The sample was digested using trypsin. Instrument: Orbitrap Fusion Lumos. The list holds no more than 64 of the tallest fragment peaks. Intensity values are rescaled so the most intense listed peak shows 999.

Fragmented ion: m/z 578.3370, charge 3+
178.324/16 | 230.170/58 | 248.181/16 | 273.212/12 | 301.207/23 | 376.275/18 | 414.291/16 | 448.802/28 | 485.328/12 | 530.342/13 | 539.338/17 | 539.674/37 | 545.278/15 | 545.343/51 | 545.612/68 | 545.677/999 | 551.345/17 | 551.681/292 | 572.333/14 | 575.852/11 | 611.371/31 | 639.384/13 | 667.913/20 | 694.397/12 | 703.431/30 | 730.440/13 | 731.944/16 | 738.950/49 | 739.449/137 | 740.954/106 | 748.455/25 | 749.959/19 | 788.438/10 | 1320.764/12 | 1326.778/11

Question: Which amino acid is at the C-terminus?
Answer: Lysine, i.e. K.

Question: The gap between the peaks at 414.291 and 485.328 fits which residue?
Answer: The step is 71.037; alanine (A) has residue mass 71.037 and matches it.

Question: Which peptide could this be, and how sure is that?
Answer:
1. (+229.16)-AIAQGS(+79.97)K(+229.16)YK(+229.16) (99%)

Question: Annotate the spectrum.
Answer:
- 545.68: p-H3PO4^3
- 230.17: tag ion
- 611.37: y7-H3PO4^2
- 448.80: y3^2
- 301.21: b1
- 667.91: y8-H3PO4^2
- 376.28: y1
- 539.34: y2
- 414.29: b2
- 572.33: p-H2O^3
- 485.33: b3
- 273.21: a1
- 575.85: y6-H3PO4^2

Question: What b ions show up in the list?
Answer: b1, b2 and b3.

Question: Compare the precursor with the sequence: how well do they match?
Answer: Calc. m/z 578.3370, error -0.1 ppm.

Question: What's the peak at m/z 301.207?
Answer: The ion observed at m/z 301.207 is b1. It represents the first residue (A), charge 1+.